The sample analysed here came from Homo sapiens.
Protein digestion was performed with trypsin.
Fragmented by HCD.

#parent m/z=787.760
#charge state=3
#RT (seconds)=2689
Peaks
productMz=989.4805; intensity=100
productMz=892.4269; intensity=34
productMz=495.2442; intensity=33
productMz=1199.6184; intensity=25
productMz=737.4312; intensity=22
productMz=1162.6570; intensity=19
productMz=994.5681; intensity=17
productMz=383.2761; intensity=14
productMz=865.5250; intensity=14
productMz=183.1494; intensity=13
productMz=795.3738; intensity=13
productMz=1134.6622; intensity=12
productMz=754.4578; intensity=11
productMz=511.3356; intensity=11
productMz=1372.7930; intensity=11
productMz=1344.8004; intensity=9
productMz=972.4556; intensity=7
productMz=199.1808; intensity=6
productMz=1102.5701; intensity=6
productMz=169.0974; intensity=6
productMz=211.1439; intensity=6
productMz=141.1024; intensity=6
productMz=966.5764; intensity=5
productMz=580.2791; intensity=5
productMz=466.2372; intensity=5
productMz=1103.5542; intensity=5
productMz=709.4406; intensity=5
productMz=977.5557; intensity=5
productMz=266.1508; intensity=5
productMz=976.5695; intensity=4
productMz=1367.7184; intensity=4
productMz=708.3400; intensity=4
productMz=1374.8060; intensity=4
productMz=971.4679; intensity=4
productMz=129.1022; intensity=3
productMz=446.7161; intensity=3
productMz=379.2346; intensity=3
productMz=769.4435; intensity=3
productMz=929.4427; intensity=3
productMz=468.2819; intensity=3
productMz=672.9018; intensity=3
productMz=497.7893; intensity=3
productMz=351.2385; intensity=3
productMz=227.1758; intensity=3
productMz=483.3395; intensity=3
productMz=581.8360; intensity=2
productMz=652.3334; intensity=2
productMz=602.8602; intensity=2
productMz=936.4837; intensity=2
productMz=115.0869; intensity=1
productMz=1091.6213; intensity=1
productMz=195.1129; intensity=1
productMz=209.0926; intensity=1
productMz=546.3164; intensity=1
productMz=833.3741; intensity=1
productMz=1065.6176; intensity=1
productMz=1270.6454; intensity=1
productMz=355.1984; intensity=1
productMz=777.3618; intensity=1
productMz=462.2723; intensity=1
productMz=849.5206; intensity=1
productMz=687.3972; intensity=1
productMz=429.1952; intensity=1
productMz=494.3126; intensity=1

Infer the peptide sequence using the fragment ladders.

Precursor at m/z 787.760 and 3+, hence neutral mass 2360.258 Da.

From a start of water plus a proton (19.018), the y ions read from the C-terminal end:
y 466.2372: +447.2194 = unidentified residues
y 580.2791: +114.0419 = N
y 708.3400: +128.0609 = Q
y 795.3738: +87.0338 = S
y 892.4269: +97.0531 = P
y 989.4805: +97.0536 = P
y 1102.5701: +113.0896 = L/I
y 1199.6184: +97.0483 = P
y 1270.6454: +71.0270 = A
Last y ion to whole peptide (MH+): 1090.62 = unidentified residues

Reading the b ions from the N-terminus, with a proton (1.007) as the start:
b2 227.1758: +226.1685 = tentatively L/I + L/I
b3 383.2761: +156.1003 = R
b4 511.3356: +128.0595 = Q
b6 737.4312: +226.0956 = a mass that would fit E + P
b7 865.5250: +128.0938 = K
b8 994.5681: +129.0431 = E
b9 1091.6213: +97.0532 = P
b10 1162.6570: +71.0357 = A
b12 1372.7930: +210.1360 = a mass that would fit L/I + P

Result: <gap 226.1685>RQ<gap 226.0956>KEPAPLPPSQN<gap 447.2194>, incomplete where a mass is shown. Mass does not tell L from I, so L stands for either.

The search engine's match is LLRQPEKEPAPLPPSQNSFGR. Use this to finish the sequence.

- LL: calculated 226.168, observed 226.1685
- PE: calculated 226.095, observed 226.0956
- SFGR: calculated 447.223, observed 447.2194
Peptide mass: 2360.260 Da (calculated).

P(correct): 99%
Assigned peaks:
- internal-PA-CO, 141.1024
- internal-PA, 169.0974
- internal-PL-CO, 183.1494
- internal-PP, 195.1129
- a2, 199.1808
- internal-PL, 211.1439
- b2, 227.1758
- internal-PAP, 266.1508
- internal-PEK, 355.1984
- internal-PAPL, 379.2346
- b3, 383.2761
- y8 2+, 446.7161
- y4, 466.2372
- a4, 483.3395
- b4-NH3, 494.3126
- y9 2+, 495.2442
- b8 2+, 497.7893
- b4, 511.3356
- b9 2+, 546.3164
- y5, 580.2791
- b10 2+, 581.8360
- internal-PEKEPA, 652.3334
- y6, 708.3400
- a6, 709.4406
- b6, 737.4312
- y7-H2O, 777.3618
- y7, 795.3738
- b7, 865.5250
- y8, 892.4269
- a8, 966.5764
- y9-H2O, 971.4679
- y9-NH3, 972.4556
- y9, 989.4805
- b8, 994.5681
- b9, 1091.6213
- y10, 1102.5701
- a10, 1134.6622
- b10, 1162.6570
- y11, 1199.6184
- y12, 1270.6454
- a12, 1344.8004
- y13, 1367.7184
- b12, 1372.7930